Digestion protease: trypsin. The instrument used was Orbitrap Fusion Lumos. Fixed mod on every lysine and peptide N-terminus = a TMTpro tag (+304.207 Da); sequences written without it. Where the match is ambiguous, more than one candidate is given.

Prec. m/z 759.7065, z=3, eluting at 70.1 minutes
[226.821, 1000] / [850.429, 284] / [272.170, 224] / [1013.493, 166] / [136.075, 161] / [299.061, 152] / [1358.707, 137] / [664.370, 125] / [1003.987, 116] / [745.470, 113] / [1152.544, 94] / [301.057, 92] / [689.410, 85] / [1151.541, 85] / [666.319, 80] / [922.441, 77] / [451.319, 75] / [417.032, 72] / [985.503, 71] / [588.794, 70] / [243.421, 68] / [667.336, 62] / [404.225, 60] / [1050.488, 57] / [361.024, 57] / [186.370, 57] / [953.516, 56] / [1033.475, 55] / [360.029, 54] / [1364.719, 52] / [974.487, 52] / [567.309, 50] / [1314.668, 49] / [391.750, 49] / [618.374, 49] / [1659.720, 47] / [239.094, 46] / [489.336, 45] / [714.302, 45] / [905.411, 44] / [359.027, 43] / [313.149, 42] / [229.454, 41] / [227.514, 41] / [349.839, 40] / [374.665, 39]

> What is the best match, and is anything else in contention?
MLDEGYITQQQFDQTR
How sure: very high, 99%
Close rivals: none found

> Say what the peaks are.
- immonium Y, 136.08
- y3, 404.23
- b3, 664.37
- y5, 666.32
- b5, 850.43
- y7-NH3, 905.41
- y7, 922.44
- a6, 985.50
- b6, 1013.49
- y8-NH3, 1033.48
- y8, 1050.49
- y9, 1151.54
- y9 iso1, 1152.54

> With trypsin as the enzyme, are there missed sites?
None present.